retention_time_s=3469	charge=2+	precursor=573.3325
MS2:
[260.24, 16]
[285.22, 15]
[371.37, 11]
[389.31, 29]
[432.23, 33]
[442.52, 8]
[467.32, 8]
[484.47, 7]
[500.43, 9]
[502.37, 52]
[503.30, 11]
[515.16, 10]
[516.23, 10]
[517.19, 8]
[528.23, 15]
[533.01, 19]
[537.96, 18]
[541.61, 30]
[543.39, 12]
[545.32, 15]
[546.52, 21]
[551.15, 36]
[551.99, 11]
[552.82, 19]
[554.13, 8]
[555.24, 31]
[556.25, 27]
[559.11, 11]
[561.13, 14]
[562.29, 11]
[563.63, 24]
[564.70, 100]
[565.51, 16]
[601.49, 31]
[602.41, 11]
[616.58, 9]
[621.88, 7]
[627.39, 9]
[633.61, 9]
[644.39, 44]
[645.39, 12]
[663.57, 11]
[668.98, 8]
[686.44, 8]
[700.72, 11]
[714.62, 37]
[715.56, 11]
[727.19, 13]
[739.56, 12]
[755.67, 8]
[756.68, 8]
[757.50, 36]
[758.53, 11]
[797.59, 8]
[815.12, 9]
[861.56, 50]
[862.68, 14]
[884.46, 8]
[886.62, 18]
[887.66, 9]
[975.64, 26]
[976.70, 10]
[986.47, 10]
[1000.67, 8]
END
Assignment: [+57.0215]-INM[+15.9949]LVIELK
Conf.: 0.70
Lower-ranked matches: other (0.30)
Precursor neutral mass: 1144.650 Da
What each peak is:
260.24  y2
285.22  b2
389.31  y3
432.23  b3
484.47  y4-H2O
502.37  y4
503.30  y4 13C
545.32  b4
564.70  prec-H2O++
601.49  y5
602.41  y5 13C
627.39  b5-NH3
644.39  b5
645.39  b5 13C
714.62  y6
715.56  y6 13C
739.56  b6-H2O
757.50  b6
758.53  b6 13C
861.56  y7
862.68  y7 13C
886.62  b7
887.66  b7 13C
975.64  y8
976.70  y8 13C

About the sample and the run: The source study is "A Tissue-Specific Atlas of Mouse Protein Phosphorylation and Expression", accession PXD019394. Organism of origin: Mus musculus. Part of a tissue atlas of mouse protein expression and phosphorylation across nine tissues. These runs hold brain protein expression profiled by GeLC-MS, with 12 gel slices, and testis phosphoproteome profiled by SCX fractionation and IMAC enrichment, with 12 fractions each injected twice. Conditions of this sample: run type: fraction series; material: brain; extract: whole proteome, in-gel tryptic digest; fraction: 1. Digestion enzyme: trypsin. Acquired on LTQ Orbitrap with CID. The fragment scans are low resolution (about ±0.5 m/z).